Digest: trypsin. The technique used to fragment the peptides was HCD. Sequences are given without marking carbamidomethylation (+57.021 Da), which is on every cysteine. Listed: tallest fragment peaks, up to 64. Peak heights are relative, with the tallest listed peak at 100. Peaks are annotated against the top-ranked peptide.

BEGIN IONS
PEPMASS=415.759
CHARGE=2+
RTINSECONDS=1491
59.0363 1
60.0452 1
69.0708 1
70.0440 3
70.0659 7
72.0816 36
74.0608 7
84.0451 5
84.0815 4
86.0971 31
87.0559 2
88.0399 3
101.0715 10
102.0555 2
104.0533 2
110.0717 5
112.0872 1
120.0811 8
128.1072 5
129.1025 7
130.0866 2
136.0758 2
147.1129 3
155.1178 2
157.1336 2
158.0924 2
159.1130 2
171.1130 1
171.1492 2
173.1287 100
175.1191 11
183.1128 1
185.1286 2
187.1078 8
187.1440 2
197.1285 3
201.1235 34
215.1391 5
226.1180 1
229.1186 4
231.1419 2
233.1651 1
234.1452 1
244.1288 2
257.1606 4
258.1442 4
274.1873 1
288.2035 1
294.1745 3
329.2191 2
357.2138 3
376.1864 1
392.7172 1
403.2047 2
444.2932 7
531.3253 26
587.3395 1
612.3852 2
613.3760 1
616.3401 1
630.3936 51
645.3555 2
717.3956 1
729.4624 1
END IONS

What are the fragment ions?
a(2) 173.13; y(6) 630.39; imm V 72.08; b(2) 201.12; imm L/I 86.10; y(5) 531.33; y(1) 175.12; internal-VS 187.11; y(4) 444.29; a(1) 74.06; y(2)-17 257.16; internal-SGL 258.14; internal-VSGL 357.21; y(6)-18 612.39; y(1)-17 158.09; internal-VS-28 159.11; internal-VSG 244.13; internal-VSG-18 226.12; b(2)-18 183.11; internal-GL 171.11; imm R-17 112.09; y(2) 274.19; y(7) 729.46; imm S 60.05

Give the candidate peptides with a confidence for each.
TVVSGLVR, probability 0.99

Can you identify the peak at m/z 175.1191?
The peak at m/z 175.1191 is y(1): the last residue (R), charge 1+.

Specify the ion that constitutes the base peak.
At m/z 173.1287 the ion is a(2), which denotes the first 2 residues (TV), charge 1+, minus CO.